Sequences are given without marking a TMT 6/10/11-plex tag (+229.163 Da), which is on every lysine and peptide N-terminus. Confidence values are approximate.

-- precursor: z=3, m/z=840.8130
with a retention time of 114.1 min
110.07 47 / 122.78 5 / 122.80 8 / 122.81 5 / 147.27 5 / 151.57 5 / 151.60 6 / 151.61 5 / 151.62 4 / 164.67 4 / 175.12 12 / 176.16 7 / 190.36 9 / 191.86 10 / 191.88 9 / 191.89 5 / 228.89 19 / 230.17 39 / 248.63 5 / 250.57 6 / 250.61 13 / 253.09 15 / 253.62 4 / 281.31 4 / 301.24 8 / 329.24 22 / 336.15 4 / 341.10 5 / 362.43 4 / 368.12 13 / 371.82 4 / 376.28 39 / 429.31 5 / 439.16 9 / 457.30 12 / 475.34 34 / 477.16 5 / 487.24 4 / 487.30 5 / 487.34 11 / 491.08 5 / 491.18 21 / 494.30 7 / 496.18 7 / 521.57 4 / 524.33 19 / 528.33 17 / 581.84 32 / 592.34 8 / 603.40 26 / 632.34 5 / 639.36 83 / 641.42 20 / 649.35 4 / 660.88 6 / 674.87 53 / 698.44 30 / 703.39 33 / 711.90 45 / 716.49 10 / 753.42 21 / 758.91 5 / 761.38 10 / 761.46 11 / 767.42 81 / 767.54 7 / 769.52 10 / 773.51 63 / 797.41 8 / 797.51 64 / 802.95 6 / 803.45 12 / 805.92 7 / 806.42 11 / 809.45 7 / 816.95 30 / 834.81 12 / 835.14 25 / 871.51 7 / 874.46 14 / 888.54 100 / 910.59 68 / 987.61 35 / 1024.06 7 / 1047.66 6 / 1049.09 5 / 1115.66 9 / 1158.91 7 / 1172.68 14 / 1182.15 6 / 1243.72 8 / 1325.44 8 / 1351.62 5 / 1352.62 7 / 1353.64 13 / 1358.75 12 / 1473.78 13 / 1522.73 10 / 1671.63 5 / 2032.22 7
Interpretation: VQAIGVLHDDAGQVN(+0.98)GLQVK
Reliability: 99%
Runners-up: none
Monoisotopic mass: 2519.4113 Da
Mass error: +2.3 ppm
Matched intensity: 72%
Backbone bonds with an ion: 19 of 19
Protein match: Alpha-glycerophosphate oxidase (glpO, A0AAP8J037)
Organism: Lacticaseibacillus rhamnosus
Residues whose order the peaks leave open: none
Labelled peaks: 376.28 is y1, 475.34 is y2, 603.40 is y3, 716.49 is y4, 773.51 is y5, 888.54 is y6, 987.61 is y7, 494.30 is y7 2+, 1115.66 is y8, 1172.68 is y9, 1243.72 is y10, 1358.75 is y11, 1473.78 is y12, 805.92 is y13 2+, 329.24 is b1, 457.30 is b2, 528.33 is b3, 641.42 is b4, 698.44 is b5, 797.51 is b6, 910.59 is b7, 1047.66 is b8, 524.33 is b8 2+, 581.84 is b9 2+, 639.36 is b10 2+, 674.87 is b11 2+, 703.39 is b12 2+, 767.42 is b13 2+, 816.95 is b14 2+, 874.46 is b15 2+, 871.51 is y6-NH3, 797.41 is y13-NH3 2+, 1024.06 is y18-NH3 2+, 301.24 is a1, 429.31 is a2, 769.52 is a6, 834.81 is precursor-H2O 3+, 835.14 is precursor-NH3 3+, 253.09 is HD internal, 368.12 is HDD internal, 439.16 is HDDA internal, 110.07 is H immonium, 230.17 is cleaved tag, 806.42 is y13 2+ isotope

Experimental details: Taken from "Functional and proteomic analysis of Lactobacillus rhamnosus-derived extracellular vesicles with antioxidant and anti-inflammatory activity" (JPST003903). Species of origin: Lacticaseibacillus rhamnosus. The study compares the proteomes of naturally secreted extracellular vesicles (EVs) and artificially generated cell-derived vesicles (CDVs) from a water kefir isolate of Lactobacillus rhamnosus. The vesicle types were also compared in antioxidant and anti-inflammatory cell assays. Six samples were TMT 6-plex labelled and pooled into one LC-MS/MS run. The sample: strain: BS-Pro-8 (KCTC 15876BP); material: bacterial vesicles (extracellular vesicles and cell-derived vesicles, pooled); method: TMT 6-plex, nano-LC C18, Orbitrap Exploris 480; tmt channels: extracellular vesicles and cell-derived vesicles. The protease here was trypsin. MS/MS fragmentation: HCD.